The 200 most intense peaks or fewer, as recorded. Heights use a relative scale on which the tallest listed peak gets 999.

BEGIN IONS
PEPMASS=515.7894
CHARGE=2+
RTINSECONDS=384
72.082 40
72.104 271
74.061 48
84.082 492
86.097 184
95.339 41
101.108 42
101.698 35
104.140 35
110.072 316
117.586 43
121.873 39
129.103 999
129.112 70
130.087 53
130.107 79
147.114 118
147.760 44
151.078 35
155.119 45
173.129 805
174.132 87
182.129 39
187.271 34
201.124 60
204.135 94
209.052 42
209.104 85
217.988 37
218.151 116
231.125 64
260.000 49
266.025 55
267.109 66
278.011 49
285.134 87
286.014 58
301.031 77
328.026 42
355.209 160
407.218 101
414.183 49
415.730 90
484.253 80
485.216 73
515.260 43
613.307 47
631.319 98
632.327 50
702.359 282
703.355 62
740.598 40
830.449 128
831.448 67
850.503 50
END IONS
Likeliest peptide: SIKAFEHAK 99%
Molecular formula: C47H75N13O13
Error: +3.4 ppm
Matched intensity: 73%
Bond coverage: 7 of 8
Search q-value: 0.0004
Protein: Large ribosomal subunit protein bL9 (rplI, A0A0K2G6G8)
Neutral mass: 1029.564 Da
Identified fragments: 84.082 immonium K-NH3, 86.097 immonium L/I, 101.108 immonium K, 110.072 immonium H, 129.103 y1-H2O, 130.087 y1-NH3, 130.107 y1-H2O iso1, 147.114 y1, 173.129 a2, 174.132 a2 iso1, 201.124 b2, 209.104 internal-HA, 218.151 y2, 267.109 internal-EH, 355.209 y3, 407.218 b7²⁺, 415.730 y7²⁺, 484.253 y4, 485.216 internal-AFEH, 613.307 y5-H2O, 631.319 y5, 632.327 y5 iso1, 702.359 y6, 830.449 y7, 831.448 y7 iso1

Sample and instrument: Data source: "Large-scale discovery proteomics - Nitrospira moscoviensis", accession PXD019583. Sample: Nitrospira moscoviensis. Recorded for this sample: strain: M-1; genome: NZ_CP011801.1; material: cells; medium: NOB mineral salts medium with nitrite; setting: membrane bioreactor, steady state; extract: membrane protein fraction (DDM solubilised). Proteins were subjected to digestion with trypsin. Note that the instrument was Q Exactive.